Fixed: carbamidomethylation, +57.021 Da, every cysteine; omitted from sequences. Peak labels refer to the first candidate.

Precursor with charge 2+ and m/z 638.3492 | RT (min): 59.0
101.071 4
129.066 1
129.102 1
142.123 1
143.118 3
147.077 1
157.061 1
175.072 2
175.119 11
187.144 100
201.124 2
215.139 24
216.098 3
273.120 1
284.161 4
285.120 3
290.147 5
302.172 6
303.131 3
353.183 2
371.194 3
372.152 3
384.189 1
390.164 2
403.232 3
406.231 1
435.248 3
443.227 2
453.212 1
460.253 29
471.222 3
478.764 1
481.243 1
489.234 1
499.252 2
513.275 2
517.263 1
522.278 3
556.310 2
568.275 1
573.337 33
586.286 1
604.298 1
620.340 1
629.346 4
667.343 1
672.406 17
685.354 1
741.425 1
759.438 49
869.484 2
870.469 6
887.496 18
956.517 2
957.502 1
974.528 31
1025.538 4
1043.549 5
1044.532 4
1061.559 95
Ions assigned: y1 at 175.12, y2 at 290.15, y3 at 403.23, y4 at 460.25, y5 at 573.34, y6 at 672.41, y7 at 759.44, y8 at 887.50, y9 at 974.53, y10 at 1061.56, b2 at 215.14, b3 at 302.17, b5 at 517.26, b6 at 604.30, y2-NH3 at 273.12, y4-NH3 at 443.23, y5-NH3 at 556.31, y7-H2O at 741.43, y8-H2O at 869.48, y8-NH3 at 870.47, y8-H2O²⁺ at 435.25, y9-H2O at 956.52, y9-NH3 at 957.50, y9-H2O²⁺ at 478.76, y10-H2O at 1043.55, y10-NH3 at 1044.53, y10-H2O²⁺ at 522.28, b3-H2O at 284.16, b4-H2O at 371.19, b5-H2O at 499.25, b6-H2O at 586.29, b7-H2O at 685.35, a2 at 187.14, parent-H2O²⁺ at 629.35, int(SS-CO) at 147.08, int(SS-H2O) at 157.06, int(SS) at 175.07, int(LS) at 201.12, int(SQ) at 216.10, int(SSQ-H2O) at 285.12, int(SSQ) at 303.13, int(SSQS) at 390.16, Imm-Q at 101.07
ID: TLSSQSVLGLDR
Probability correct: 0.99
Chemical formula: C53H94N16O20; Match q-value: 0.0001; From protein: Mechanosensitive ion channel MscS domain-containing protein (KIW84_045320, A0A9D4XK46); Position in protein: 306-317

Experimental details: Sampled organism(s): Lathyrus oleraceus. Experimental condition: material: chloroplast membrane fraction; extract: sucrose gradient membrane fraction, in-gel tryptic digest. The digesting enzyme was trypsin. Instrument of acquisition: Orbitrap Eclipse.